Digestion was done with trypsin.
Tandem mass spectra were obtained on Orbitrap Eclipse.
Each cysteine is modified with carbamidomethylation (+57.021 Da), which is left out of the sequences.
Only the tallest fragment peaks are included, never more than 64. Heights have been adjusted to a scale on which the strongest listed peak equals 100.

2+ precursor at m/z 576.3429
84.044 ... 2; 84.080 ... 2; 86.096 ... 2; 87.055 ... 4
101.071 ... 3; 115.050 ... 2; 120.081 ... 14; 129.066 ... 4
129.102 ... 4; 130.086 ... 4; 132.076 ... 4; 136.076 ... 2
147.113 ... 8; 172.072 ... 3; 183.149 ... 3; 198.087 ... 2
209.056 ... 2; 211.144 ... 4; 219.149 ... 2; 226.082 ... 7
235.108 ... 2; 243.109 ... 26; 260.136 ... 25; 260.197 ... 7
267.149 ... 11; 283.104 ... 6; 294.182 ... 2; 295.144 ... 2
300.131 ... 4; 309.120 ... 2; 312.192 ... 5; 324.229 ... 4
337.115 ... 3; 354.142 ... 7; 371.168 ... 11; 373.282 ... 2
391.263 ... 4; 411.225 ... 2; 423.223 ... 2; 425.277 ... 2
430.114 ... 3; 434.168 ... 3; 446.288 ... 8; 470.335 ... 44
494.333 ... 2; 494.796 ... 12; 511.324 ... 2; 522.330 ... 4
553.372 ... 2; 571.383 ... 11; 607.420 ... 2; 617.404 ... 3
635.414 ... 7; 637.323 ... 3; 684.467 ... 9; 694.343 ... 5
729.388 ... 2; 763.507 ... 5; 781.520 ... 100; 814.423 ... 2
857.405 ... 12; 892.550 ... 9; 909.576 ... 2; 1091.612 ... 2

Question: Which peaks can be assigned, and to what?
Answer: 84.044 imm(Q-NH3), 84.080 imm(K-NH3), 86.096 imm(L/I), 87.055 imm(N), 101.071 a2, 129.066 b2, 129.102 y1-H2O, 130.086 y1-NH3, 147.113 y1, 172.072 internal-GN, 183.149 internal-PL-CO, 211.144 internal-PL, 226.082 b3-NH3, 243.109 b3, 260.197 y2, 294.182 internal-PLT-H2O, 300.131 internal-GNQ, 312.192 internal-PLT, 324.229 internal-PLL, 354.142 b4-NH3, 371.168 b4, 373.282 y3, 391.263 y7++, 425.277 internal-LTPL, 446.288 y8-H2O++, 470.335 y4, 522.330 internal-PLTPL, 553.372 y5-H2O, 571.383 y5, 635.414 internal-PLTPLL, 684.467 y6, 763.507 y7-H2O, 781.520 y7, 892.550 y8-NH3, 909.576 y8

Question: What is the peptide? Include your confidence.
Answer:
  AGNQPLTPLLK [secure, 99%]
Probably mixed in: FFYGPETYK, charge 2, m/z 576.27; its peaks: 295.144 b2, 411.225 y3, 637.323 y5, 694.343 y6, 857.405 y7